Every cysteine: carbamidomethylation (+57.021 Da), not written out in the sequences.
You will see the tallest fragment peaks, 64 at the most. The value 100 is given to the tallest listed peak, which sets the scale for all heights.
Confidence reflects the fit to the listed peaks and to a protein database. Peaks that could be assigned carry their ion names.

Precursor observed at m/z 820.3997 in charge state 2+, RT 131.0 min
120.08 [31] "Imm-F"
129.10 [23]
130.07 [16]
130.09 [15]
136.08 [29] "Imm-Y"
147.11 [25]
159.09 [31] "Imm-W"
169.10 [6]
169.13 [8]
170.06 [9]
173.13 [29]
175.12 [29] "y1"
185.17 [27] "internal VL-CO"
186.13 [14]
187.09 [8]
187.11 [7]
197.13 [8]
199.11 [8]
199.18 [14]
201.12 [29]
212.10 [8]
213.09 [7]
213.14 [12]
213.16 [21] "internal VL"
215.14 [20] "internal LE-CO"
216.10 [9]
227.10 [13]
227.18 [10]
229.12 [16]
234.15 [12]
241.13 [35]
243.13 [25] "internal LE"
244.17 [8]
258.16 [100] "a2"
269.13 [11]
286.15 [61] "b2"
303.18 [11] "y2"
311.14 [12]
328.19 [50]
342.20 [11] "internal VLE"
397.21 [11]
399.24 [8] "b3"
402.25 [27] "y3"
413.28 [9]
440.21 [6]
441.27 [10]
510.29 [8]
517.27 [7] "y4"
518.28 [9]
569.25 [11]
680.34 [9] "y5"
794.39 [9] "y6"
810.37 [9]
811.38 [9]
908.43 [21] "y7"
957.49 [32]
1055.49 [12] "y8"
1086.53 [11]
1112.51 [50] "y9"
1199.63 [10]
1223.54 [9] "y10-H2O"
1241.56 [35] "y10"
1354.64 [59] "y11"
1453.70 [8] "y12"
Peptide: WVLEGFNNYDVQR [near certain, 99%]
Mods: none; Chemical formula: C75H106N20O22; Precursor mass error: +3.5 ppm; Backbone bonds with an ion: 12 of 12; Source protein: ATP synthase subunit s, mitochondrial (C05C8.1, O16314); Protein positions: 24-36; Organism: Caenorhabditis elegans; Neutral mass: 1638.785 Da; Order not fixed by the main ion series: none

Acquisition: The study's record names Caenorhabditis elegans and Homo sapiens. Proteins were subjected to digestion with trypsin. MS/MS on Q Exactive HF, fragmentation by HCD.